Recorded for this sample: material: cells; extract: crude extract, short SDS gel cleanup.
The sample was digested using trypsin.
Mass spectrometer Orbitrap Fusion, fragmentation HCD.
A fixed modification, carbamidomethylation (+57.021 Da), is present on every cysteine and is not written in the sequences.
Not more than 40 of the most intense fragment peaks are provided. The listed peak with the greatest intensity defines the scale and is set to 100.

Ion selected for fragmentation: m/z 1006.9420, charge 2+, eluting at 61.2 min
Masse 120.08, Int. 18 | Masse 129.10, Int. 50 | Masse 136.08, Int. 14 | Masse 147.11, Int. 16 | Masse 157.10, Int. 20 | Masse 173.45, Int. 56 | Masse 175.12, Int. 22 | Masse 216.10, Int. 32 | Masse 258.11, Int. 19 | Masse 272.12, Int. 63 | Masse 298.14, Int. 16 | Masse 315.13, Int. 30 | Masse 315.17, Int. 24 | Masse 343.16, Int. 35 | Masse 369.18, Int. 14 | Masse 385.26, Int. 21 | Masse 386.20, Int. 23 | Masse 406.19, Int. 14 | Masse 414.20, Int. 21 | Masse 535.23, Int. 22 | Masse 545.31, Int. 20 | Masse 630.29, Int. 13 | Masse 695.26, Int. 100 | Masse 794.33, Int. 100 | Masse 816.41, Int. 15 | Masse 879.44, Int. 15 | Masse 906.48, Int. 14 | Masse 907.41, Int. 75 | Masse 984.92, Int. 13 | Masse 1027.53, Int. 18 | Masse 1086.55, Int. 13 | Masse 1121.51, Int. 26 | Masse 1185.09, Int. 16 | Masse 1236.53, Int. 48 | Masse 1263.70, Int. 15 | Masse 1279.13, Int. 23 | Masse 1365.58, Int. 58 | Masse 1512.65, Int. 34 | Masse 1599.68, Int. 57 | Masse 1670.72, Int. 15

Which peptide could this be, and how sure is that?
GVDAASFEDDVIVCECAR
Assignment confidence: 0.99
Alternative assignments: none close

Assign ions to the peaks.
175.12	y1 +R
406.19	y3 +CA
535.23	y4 +E
695.26	y5 +C
794.33	y6 +V
907.41	y7 +I
1121.51	y9 +DV
1236.53	y10 +D
1365.58	y11 +E
1512.65	y12 +F
1599.68	y13 +S
1670.72	y14 +A
157.10	b2 +GV
272.12	b3 +D
343.16	b4 +A
414.20	b5 +A
630.29	b7-H2O
129.10	a2
315.17	a4
386.20	a5
258.11	internal DAA
120.08	immonium F

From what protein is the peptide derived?
Nitrogen fixation protein NifU (SMUL_2994, A0AA86E0P9, Sulfurospirillum multivorans), residues 148 to 165.

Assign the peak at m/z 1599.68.
That peak, m/z 1599.68, is y13: the last 13 residues (SFEDDVIVCECAR), charge 1+.